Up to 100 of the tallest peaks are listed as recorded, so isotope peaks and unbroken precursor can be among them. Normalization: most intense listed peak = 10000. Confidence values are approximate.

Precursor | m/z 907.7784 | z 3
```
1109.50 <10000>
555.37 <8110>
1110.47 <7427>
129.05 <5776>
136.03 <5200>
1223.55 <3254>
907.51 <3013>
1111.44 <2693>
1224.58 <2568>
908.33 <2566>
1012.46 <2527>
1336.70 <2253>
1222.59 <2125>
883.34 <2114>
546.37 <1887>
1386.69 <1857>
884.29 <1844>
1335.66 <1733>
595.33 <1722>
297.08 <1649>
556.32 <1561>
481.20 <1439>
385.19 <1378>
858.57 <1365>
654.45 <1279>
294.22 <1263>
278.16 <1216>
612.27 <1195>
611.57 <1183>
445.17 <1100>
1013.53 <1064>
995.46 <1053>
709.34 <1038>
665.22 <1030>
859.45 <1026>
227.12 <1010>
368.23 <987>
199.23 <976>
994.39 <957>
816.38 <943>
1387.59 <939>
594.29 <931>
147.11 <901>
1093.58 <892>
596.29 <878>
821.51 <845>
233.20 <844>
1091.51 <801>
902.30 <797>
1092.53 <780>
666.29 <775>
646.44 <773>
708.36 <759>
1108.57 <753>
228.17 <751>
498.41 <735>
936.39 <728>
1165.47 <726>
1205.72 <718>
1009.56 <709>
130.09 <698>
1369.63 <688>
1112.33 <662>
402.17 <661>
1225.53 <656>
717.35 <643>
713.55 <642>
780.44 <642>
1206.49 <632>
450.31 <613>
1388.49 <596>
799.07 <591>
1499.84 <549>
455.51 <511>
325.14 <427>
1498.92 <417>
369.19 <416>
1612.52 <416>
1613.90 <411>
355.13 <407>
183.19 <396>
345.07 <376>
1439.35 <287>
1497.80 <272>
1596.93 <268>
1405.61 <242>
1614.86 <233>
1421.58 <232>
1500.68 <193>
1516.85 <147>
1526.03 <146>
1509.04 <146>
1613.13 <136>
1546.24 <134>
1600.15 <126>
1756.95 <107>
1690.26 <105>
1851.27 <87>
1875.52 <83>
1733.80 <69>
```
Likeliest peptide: VKPAQALIDNDGLYNPECDTNGVFK
P(correct): 99%
Theoretical neutral mass: 2720.3116 Da; Precursor mass error: +0.7 ppm; Backbone bonds with an ion: 17 of 24; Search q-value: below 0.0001; Observed mass: 2720.313 Da; Stretches of unproven order: V1-K2, A4-A6, N10-G12, T20-N21, G22-V23
Marked peaks: 147.11 y1+, 294.22 y2+, 450.31 y4+, 665.22 y6+, 780.44 y7+, 883.34 y8+, 1012.46 y9+, 1109.50 y10+, 555.37 y10++, 1223.55 y11+, 1386.69 y12+, 228.17 b2+, 325.14 b3+, 595.33 b6+, 708.36 b7+, 821.51 b8+, 936.39 b9+, 1222.59 b12+, 1335.66 b13+, 1498.92 b14+, 129.05 y1-H2O+, 994.39 y9-H2O+, 995.46 y9-NH3+, 1091.51 y10-H2O+, 1369.63 y12-NH3+, 368.23 a4+, 546.37 y5-H2O+ or y10-H2O++, 612.27 b12++ or y11++, 136.03 imm Y, 596.29 b6+ iso1, 1013.53 y9+ iso1, 1110.47 y10+ iso1, 1224.58 y11+ iso1, 1387.59 y12+ iso1

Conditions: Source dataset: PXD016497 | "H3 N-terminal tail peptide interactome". The sample comes from Xenopus laevis. Sample details: material: egg extract; extract: biotinylated H3.3 N-terminal tail peptide pull-down, streptavidin beads. The proteins had been digested by trypsin. The mass spectrometer used was Orbitrap Fusion, with HCD as the fragmentation method. Expect fragment mass errors of up to 0.5 m/z.